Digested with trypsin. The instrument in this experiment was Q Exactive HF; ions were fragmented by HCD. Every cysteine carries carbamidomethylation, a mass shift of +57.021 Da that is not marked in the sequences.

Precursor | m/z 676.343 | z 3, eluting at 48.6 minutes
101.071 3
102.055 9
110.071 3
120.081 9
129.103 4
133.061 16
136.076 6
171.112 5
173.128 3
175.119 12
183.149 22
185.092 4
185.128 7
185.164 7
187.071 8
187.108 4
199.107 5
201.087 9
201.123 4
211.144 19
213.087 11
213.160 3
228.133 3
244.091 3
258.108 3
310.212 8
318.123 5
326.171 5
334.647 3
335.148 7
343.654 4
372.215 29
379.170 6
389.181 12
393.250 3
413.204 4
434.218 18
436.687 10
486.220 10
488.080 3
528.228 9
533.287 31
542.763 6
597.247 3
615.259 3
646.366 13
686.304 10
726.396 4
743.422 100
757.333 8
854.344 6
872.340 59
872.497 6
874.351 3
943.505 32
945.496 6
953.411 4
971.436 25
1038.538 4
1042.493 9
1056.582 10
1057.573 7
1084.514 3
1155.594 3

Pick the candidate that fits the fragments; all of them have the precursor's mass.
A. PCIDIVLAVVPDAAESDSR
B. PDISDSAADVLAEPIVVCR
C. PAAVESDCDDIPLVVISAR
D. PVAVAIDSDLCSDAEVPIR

B
Matches among the b and y ions: 1 for A, 18 for B, 1 for C and 1 for D.

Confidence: firm, 99%
Peak identities: 102.055: imm. E, 173.128: int. IS-CO, 175.119: y1, 183.149: int. PI-CO, 185.092: a2, 185.128: int. LA, 185.164: int. VL-CO, 187.071: int. AD, 201.087: int. AE, 201.123: int. IS, 211.144: int. PI, 213.087: b2, 213.160: int. VL, 258.108: int. AAD, 310.212: int. PIV, 318.123: y2-NH3, 326.171: b3, 335.148: y2, 372.215: y6 2+, 413.204: b4, 434.218: y3, 528.228: b5, 533.287: y4, 597.247: b6-H2O, 615.259: b6, 646.366: y5, 686.304: b7, 726.396: y6-NH3, 743.422: y6, 757.333: b8, 854.344: b9-H2O, 943.505: y8, 953.411: b10-H2O, 971.436: b10, 1056.582: y9, 1084.514: b11